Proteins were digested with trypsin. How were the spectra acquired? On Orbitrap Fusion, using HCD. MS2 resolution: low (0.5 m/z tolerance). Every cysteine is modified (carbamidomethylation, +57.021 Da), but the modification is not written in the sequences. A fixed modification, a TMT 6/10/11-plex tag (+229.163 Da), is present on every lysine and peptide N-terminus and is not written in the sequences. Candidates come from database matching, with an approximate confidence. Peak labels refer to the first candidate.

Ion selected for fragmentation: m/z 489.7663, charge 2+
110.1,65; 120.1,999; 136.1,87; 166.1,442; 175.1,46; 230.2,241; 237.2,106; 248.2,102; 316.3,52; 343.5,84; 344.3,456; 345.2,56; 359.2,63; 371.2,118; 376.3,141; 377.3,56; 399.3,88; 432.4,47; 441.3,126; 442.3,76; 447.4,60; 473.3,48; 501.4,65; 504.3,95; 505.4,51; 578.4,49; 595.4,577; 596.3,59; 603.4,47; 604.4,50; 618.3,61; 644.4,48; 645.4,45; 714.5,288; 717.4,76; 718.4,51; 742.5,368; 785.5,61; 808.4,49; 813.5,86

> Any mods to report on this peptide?
Negative.

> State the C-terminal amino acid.
Phenylalanine, symbol F.

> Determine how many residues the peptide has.
The peptide has 7 residues.

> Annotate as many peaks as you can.
y1 = 166.1, y2 = 237.2, b1 = 344.3, b4 = 595.4, b5 = 742.5, b6 = 813.5, b4-NH3 = 578.4, a1 = 316.3, a5 = 714.5, a6 = 785.5, y4 or b2 = 441.3, imm(F) = 120.1, b4+i = 596.3

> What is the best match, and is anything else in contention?
NPPGFAF
Probability correct: 0.95
Could also be: none

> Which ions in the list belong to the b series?
b1, b4, b5 and b6.